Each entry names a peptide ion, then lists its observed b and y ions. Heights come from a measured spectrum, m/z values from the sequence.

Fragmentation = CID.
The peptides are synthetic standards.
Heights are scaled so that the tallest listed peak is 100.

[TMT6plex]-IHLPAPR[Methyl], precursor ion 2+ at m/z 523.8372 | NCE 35
189.135	10 y1
286.187	4 y2
343.254	57 b1
345.729	3 b4(2+)
352.714	7 y6(2+)
381.247	14 b5(2+)
429.774	3 b6(2+)
454.277	64 y4
480.313	47 b2
567.361	27 y5
593.397	61 b3
690.450	5 b4
704.420	100 y6
761.487	46 b5
858.540	4 b6

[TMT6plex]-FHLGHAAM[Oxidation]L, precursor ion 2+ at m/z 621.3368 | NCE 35
279.137	6 y2
350.174	4 y3
364.692	2 y7(2+)
377.239	1 b1
411.235	15 b5(2+)
421.212	4 y4
433.221	2 y8(2+)
446.753	31 b6(2+)
482.272	52 b7(2+)
514.298	12 b2
555.789	100 b8(2+)
558.270	6 y5
615.292	28 y6
627.382	5 b3
684.403	7 b4
728.376	4 y7
821.462	13 b5
865.435	1 y8
892.499	11 b6
963.536	7 b7

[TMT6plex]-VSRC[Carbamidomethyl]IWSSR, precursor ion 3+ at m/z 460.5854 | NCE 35
131.579	2 y2(2+)
175.119	21 y1
262.151	7 y2
268.135	4 y4(2+)
286.690	53 b3(2+)
329.239	12 b1
349.183	44 y3
366.705	25 b4(2+)
404.692	4 y6(2+)
416.271	14 b2
423.247	14 b5(2+)
482.743	2 y7(2+)
516.287	35 b6(2+)
526.259	26 y8(2+)
535.262	100 y4
559.803	49 b7(2+)
572.372	12 b3
603.319	96 b8(2+)
648.346	26 y5
808.377	19 y6
845.486	2 b5

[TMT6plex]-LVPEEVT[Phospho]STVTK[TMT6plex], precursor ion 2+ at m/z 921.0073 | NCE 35
343.254	35 b1
376.276	34 y1
442.323	100 b2
473.246	92 y6(2+)
477.323	21 y2
522.781	2 y7(2+)
539.375	2 b3
576.392	11 y3
587.302	3 y8(2+)
651.823	7 y9(2+)
668.418	13 b4
677.440	11 y4
700.350	8 y10(2+)
749.884	6 y11(2+)
764.472	81 y5
797.461	20 b5
896.529	23 b6
945.486	5 y6
1044.554	7 y7
1077.543	2 b7
1265.623	4 b9
1302.639	46 y9
1364.691	3 b10
1399.692	65 y10
1465.739	4 b11
1498.760	5 y11

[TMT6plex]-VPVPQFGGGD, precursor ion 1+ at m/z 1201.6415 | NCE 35
426.291	2 b2
452.178	8 y5
525.360	26 b3
677.289	100 y7
750.471	7 b5
776.357	2 y8
873.410	48 y9
897.540	9 b6
954.561	6 b7
1011.582	4 b8
1068.604	14 b9

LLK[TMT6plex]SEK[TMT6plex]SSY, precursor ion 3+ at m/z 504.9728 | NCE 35
182.081	22 y1
227.175	15 b2
269.113	15 y2
292.720	16 b3(2+)
336.236	9 b4(2+)
356.145	15 y3
357.205	9 y4(2+)
400.758	32 b5(2+)
421.727	5 y5(2+)
465.243	26 y6(2+)
579.387	96 b6(2+)
584.433	28 b3
622.903	38 b7(2+)
643.871	100 y7(2+)
666.419	16 b8(2+)
671.465	5 b4
700.414	8 y8(2+)
713.403	41 y4
842.446	5 y5
929.478	5 y6

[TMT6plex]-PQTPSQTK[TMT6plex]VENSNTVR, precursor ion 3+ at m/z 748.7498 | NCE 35
274.187	3 y2
327.223	1 b1
375.235	3 y3
455.282	39 b2
489.278	4 y4
556.329	47 b3
576.310	11 y5
638.365	17 y9(2+)
653.382	1 b4
663.893	40 b8(2+)
688.888	22 y10(2+)
690.353	58 y6
713.427	30 b9(2+)
740.414	4 b5
752.918	3 y11(2+)
777.948	100 b10(2+)
796.434	3 y12(2+)
819.396	28 y7
834.970	39 b11(2+)
844.960	66 y13(2+)
868.473	12 b6
878.486	24 b12(2+)
895.484	46 y14(2+)
918.464	27 y8
935.507	51 b13(2+)
959.513	8 y15(2+)
969.520	10 b7
986.031	72 b14(2+)
1035.565	90 b15(2+)
1275.722	3 y9
1326.778	2 b8
1376.770	3 y10
1688.913	6 y13
1789.961	1 y14

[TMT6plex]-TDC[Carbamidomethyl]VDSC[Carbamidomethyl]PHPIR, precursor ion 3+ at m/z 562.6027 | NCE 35
175.119	6 y1
261.661	4 y4(2+)
288.203	2 y2
310.187	25 y5(2+)
331.218	1 b1
385.256	61 y3
390.203	2 y6(2+)
433.719	22 y7(2+)
446.245	12 b2
491.232	9 y8(2+)
522.315	14 y4
540.766	13 y9(2+)
606.275	25 b3
619.367	100 y5
620.782	50 y10(2+)
651.276	25 b9(2+)
678.295	1 y11(2+)
699.803	2 b10(2+)
705.344	17 b4
756.345	12 b11(2+)
779.398	7 y6
820.371	48 b5
866.430	7 y7
907.403	10 b6
981.457	6 y8
1067.433	13 b7